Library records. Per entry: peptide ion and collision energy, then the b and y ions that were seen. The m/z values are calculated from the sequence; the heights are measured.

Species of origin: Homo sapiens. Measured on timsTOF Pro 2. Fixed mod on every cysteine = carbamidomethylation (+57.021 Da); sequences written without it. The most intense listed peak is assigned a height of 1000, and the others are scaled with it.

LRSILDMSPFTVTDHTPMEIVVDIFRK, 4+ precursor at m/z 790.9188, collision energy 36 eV
389.235[498] <y(6)++>
438.769[598] <y(7)++>
450.282[340] <y(3)+>
495.311[670] <y(8)++>
563.366[402] <y(4)+>
631.334[387] <b(11)++>
678.393[1000] <y(5)+>
698.420[459] <b(6)+>
724.403[521] <y(12)++>
731.392[660] <b(13)++>
777.462[583] <y(6)+>
792.932[689] <y(13)++>
829.460[440] <b(7)+>
850.445[368] <y(14)++>
876.530[53] <y(7)+>
900.969[550] <y(15)++>
907.959[330] <b(16)++>
916.492[737] <b(8)+>
950.503[43] <y(16)++>
1001.027[502] <y(17)++>
1022.006[646] <b(18)++>
1074.562[316] <y(18)++>
1086.527[670] <b(19)++>
1123.088[201] <y(19)++>
1143.069[435] <b(20)++>
1261.661[163] <b(11)+>
1346.750[182] <y(11)+>

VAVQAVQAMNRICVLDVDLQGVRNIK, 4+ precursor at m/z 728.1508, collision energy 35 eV
270.181[866] <b(3)+>
374.240[592] <y(3)+>
398.240[478] <b(4)+>
464.290[688] <y(8)++>
469.277[663] <b(5)+>
521.804[1000] <y(9)++>
530.341[586] <y(4)+>
568.345[268] <b(6)+>
571.338[408] <y(10)++>
629.409[159] <y(5)+>
685.394[376] <y(12)++>
686.431[433] <y(6)+>
734.928[815] <y(13)++>
814.489[414] <y(7)+>
898.482[70] <b(9)+>
927.573[650] <y(8)+>
1012.524[363] <b(10)+>
1042.600[369] <y(9)+>
1107.596[637] <y(19)++>
1141.093[962] <b(21)++>
1171.625[414] <y(20)++>
1256.678[790] <y(22)++>
1256.696[363] <y(11)+>

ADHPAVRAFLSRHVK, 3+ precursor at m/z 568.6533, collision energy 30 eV
324.130[841] <b(3)+>
374.198[117] <b(7)++>
409.717[238] <b(8)++>
557.336[311] <y(9)++>
583.309[121] <b(11)++>
626.373[214] <y(5)+>
642.388[168] <y(11)++>
690.915[1000] <y(12)++>
759.444[320] <y(13)++>
779.423[185] <b(14)++>
816.958[168] <y(14)++>
957.563[159] <y(8)+>

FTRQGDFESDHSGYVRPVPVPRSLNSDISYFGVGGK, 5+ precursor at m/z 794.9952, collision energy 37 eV
261.156[1000] <y(3)+>
417.246[500] <y(5)+>
491.225[676] <b(8)++>
564.314[659] <y(6)+>
660.784[142] <b(11)++>
704.300[932] <b(12)++>
705.331[324] <b(6)+>
814.409[631] <y(8)+>
852.400[153] <b(7)+>
863.876[648] <b(15)++>
927.493[932] <y(9)+>
946.997[636] <y(18)++>
1042.520[784] <y(10)+>
1045.057[557] <y(20)++>
1183.501[642] <b(10)+>

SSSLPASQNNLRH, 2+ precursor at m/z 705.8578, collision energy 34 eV
262.103[575] <b(3)+>
312.178[575] <y(2)+>
375.187[737] <b(4)+>
425.262[469] <y(3)+>
472.240[538] <b(5)+>
539.305[419] <y(4)+>
653.348[688] <y(5)+>
781.406[444] <y(6)+>
868.438[488] <y(7)+>
939.476[394] <y(8)+>
986.454[238] <b(10)+>
1036.528[1000] <y(9)+>
1099.538[337] <b(11)+>
1255.639[456] <b(12)+>

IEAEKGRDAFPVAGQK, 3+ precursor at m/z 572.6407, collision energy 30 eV
243.134[195] <b(2)+>
275.171[85] <y(2)+>
300.179[102] <y(6)++>
314.171[91] <b(3)+>
332.193[208] <y(3)+>
373.713[94] <y(7)++>
403.230[112] <y(4)+>
443.214[63] <b(4)+>
450.233[92] <b(8)++>
485.751[68] <b(9)++>
502.298[99] <y(5)+>
559.285[165] <b(10)++>
571.309[76] <b(5)+>
573.307[993] <y(11)++>
599.351[245] <y(6)+>
607.812[190] <b(11)++>
628.330[73] <b(6)+>
637.354[201] <y(12)++>
657.346[249] <b(12)++>
692.865[60] <b(13)++>
701.875[264] <y(13)++>
721.375[72] <b(14)++>
737.394[1000] <y(14)++>
746.420[63] <y(7)+>
785.405[15] <b(15)++>
801.915[120] <y(15)++>
817.457[51] <y(8)+>
899.458[8] <b(8)+>
932.484[73] <y(9)+>
970.495[66] <b(9)+>
1117.564[108] <b(10)+>
1145.606[15] <y(11)+>
1441.743[52] <b(14)+>

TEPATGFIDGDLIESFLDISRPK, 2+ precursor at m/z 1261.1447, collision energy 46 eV
500.235[711] <b(5)+>
600.383[586] <y(5)+>
704.325[673] <b(7)+>
715.410[683] <y(6)+>
828.494[789] <y(7)+>
932.436[683] <b(9)+>
1191.637[1000] <y(10)+>
1330.652[221] <b(13)+>
1417.805[106] <y(12)+>
1459.695[539] <b(14)+>
1589.853[827] <y(14)+>

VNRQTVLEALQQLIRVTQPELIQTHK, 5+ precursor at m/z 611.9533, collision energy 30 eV
483.274[869] <y(8)++>
599.326[1000] <b(5)+>
698.394[669] <b(6)+>
739.446[654] <y(6)+>
781.954[685] <y(13)++>
811.478[92] <b(7)+>
838.496[438] <y(14)++>
902.526[785] <y(15)++>
966.555[1000] <y(16)++>
1194.648[516] <y(10)+>

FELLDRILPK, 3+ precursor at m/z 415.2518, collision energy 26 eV
244.166[770] <y(2)+>
357.250[333] <y(3)+>
427.777[958] <y(7)++>
484.319[867] <y(8)++>
548.840[1000] <y(9)++>
741.462[485] <y(6)+>
774.414[715] <b(6)+>
854.546[267] <y(7)+>
967.630[479] <y(8)+>

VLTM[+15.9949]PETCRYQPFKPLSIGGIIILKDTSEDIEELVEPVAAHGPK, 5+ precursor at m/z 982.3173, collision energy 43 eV
388.724[1000] <y(8)++>
509.283[420] <y(5)+>
580.320[593] <y(6)+>
679.389[953] <y(7)+>
776.441[307] <y(8)+>
905.484[573] <y(9)+>
910.457[807] <y(17)++>
960.981[800] <y(18)++>
1004.552[473] <y(10)+>
1082.542[520] <y(20)++>
1246.679[540] <y(12)+>

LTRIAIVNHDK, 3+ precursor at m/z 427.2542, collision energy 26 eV
242.666[526] <b(4)++>
262.140[262] <y(2)+>
278.184[275] <b(5)++>
306.659[344] <y(5)++>
363.201[249] <y(6)++>
371.240[357] <b(3)+>
399.199[357] <y(3)+>
484.324[175] <b(4)+>
513.242[561] <y(4)+>
533.312[320] <y(9)++>
555.361[714] <b(5)+>
567.325[172] <b(10)++>
583.836[1000] <y(10)++>
612.310[437] <y(5)+>
668.445[357] <b(6)+>
725.394[347] <y(6)+>
767.514[146] <b(7)+>
796.431[214] <y(7)+>
881.557[251] <b(8)+>
909.515[156] <y(8)+>

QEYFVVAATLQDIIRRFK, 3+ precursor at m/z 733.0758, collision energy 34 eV
258.108[179] <b(2)+>
294.181[148] <y(2)+>
416.779[335] <y(6)++>
421.172[103] <b(3)+>
450.282[192] <y(3)+>
538.322[184] <y(8)++>
568.240[200] <b(4)+>
594.864[91] <y(9)++>
645.388[131] <y(10)++>
667.309[103] <b(5)+>
680.907[226] <y(11)++>
716.425[451] <y(12)++>
765.959[1000] <y(13)++>
766.377[230] <b(6)+>
815.494[238] <y(14)++>
837.414[34] <b(7)+>
889.028[367] <y(15)++>
970.559[278] <y(16)++>
1035.081[171] <y(17)++>

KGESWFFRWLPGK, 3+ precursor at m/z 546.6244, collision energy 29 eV
301.187[550] <y(3)+>
519.761[893] <b(8)++>
525.798[1000] <y(8)++>
588.278[313] <b(5)+>
612.801[817] <b(9)++>
662.353[947] <y(10)++>
669.343[794] <b(10)++>
717.870[756] <b(11)++>
726.875[595] <y(11)++>
735.346[435] <b(6)+>
746.380[618] <b(12)++>
755.385[840] <y(12)++>
903.520[634] <y(7)+>
1038.516[573] <b(8)+>
1050.588[641] <y(8)+>
1224.595[473] <b(9)+>